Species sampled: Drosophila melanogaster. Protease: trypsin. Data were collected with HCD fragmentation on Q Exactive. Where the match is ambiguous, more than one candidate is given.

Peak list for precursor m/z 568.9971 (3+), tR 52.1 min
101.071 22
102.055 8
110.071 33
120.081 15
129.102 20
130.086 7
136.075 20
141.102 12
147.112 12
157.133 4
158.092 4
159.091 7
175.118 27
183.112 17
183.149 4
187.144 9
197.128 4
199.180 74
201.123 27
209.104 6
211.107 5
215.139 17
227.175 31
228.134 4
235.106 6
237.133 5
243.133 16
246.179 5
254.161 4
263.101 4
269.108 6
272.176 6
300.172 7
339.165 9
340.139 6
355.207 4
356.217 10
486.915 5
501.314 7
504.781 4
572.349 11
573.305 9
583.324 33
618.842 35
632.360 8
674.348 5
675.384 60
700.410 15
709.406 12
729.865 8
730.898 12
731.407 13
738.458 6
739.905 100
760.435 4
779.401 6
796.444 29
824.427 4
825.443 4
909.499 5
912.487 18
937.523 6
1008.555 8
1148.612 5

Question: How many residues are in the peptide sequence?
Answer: Length: 15 residues.

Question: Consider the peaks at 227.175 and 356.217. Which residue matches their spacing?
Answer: Peak-to-peak difference 129.042; matches glutamate (E), residue mass 129.043.

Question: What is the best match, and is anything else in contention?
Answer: LLELAPRPDVAQQVR - near certain, 99%

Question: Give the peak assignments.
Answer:
- 101.07: imm. Q
- 102.06: imm. E
- 158.09: y1-NH3
- 175.12: y1
- 199.18: a2
- 215.14: LE-CO internal
- 227.18: b2
- 228.13: QV internal
- 243.13: LE internal
- 254.16: PR internal
- 356.22: b3
- 583.32: y10^2
- 618.84: y11^2
- 675.38: y12^2
- 700.41: y6
- 730.90: y13-H2O^2
- 739.91: y13^2
- 796.44: y14^2
- 912.49: y8
- 1148.61: y10-NH3

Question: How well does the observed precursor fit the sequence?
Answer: The error is +0.7 ppm, given a calculated m/z of 568.9967.

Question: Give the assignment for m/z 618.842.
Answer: The signal at m/z 618.842 is annotated y11^2: the last 11 residues (APRPDVAQQVR), charge 2+.